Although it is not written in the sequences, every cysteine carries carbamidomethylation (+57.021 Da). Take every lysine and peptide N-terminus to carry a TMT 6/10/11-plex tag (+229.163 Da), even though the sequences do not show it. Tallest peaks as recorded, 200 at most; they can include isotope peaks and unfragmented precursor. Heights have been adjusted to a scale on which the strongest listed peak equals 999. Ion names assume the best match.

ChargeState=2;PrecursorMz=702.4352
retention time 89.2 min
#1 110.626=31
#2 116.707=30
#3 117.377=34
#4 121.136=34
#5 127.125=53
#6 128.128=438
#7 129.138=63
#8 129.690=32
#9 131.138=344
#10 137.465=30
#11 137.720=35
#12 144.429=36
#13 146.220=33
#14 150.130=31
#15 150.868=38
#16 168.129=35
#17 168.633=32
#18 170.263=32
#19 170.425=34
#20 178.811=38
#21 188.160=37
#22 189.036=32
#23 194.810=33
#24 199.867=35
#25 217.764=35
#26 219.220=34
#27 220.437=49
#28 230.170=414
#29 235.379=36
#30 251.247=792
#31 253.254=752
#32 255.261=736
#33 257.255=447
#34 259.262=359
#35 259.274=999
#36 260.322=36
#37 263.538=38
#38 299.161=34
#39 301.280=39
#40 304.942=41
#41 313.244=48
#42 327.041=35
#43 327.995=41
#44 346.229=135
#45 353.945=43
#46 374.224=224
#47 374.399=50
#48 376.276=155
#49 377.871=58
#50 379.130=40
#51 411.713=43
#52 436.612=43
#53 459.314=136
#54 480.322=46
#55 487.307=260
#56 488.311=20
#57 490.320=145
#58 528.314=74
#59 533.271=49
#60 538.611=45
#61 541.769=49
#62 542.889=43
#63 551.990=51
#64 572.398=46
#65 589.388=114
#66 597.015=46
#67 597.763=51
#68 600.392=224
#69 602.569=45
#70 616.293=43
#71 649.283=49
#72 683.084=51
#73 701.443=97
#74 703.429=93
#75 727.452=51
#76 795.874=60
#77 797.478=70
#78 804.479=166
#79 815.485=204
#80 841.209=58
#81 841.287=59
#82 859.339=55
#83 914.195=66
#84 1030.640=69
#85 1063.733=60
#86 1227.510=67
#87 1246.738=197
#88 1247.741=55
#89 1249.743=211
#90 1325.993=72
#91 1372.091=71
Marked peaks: y1 376.276; y2 490.320; y3 589.388; y5 804.479; y7 1030.640; b2 374.224; b3 487.307; b4 600.392; b6 815.485; b6-H2O 797.478; a2 346.229; a3 459.314; a4 572.398; intact tag 230.170; reporter ion 127.125; reporter ion 128.128; reporter ion 129.138; reporter ion 131.138; b3 isotope 488.311
Rank 1: GSIITNVNK - 0.99
PTMs: only the fixed ones
Calculated monoisotopic mass: 1402.8550 Da
Precursor error: +0.6 ppm
Protein match: Phosphoinositide phospholipase C (MGAL_10B076916, A0A8B6EKP0)
Protein positions: 736-744
Protein's organism: Mytilus galloprovincialis

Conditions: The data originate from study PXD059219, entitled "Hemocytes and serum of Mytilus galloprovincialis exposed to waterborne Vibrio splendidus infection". Sample organism: Mytilus galloprovincialis. The protease used was trypsin. Instrument | LTQ Orbitrap Elite.